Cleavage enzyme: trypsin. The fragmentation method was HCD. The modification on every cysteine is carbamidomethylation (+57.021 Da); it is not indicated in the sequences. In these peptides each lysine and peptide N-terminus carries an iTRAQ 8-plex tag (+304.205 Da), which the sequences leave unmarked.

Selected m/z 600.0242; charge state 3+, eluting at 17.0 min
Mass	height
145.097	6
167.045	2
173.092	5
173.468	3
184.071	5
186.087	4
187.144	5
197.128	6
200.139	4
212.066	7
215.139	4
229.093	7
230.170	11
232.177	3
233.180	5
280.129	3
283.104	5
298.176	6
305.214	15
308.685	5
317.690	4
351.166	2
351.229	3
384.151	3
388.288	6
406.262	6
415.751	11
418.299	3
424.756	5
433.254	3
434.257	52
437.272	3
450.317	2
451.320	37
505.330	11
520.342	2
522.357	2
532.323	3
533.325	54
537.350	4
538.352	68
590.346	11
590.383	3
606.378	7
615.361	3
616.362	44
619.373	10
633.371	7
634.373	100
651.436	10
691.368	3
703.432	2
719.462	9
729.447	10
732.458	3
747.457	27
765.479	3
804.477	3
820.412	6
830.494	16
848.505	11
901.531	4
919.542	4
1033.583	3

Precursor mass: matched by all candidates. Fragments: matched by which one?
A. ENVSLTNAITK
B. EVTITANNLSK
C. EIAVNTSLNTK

Pick B, EVTITANNLSK.

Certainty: 99%
Assignments: 145.097 -> internal TA-28 | 173.092 -> internal TA | 186.087 -> internal AN | 187.144 -> internal TI-28 | 197.128 -> internal TI-18 | 215.139 -> internal TI | 229.093 -> internal NN | 305.214 -> cleaved tag | 406.262 -> a1 | 434.257 -> b1 | 451.320 -> y1 | 505.330 -> a2 | 520.342 -> y2-18 | 533.325 -> b2 | 538.352 -> y2 | 606.378 -> a3 | 616.362 -> b3-18 | 633.371 -> y9(2+) | 634.373 -> b3 | 651.436 -> y3 | 719.462 -> a4 | 729.447 -> b4-18 | 747.457 -> b4 | 765.479 -> y4 | 830.494 -> b5-18 | 848.505 -> b5 | 901.531 -> b6-18 | 919.542 -> b6 | 1033.583 -> b7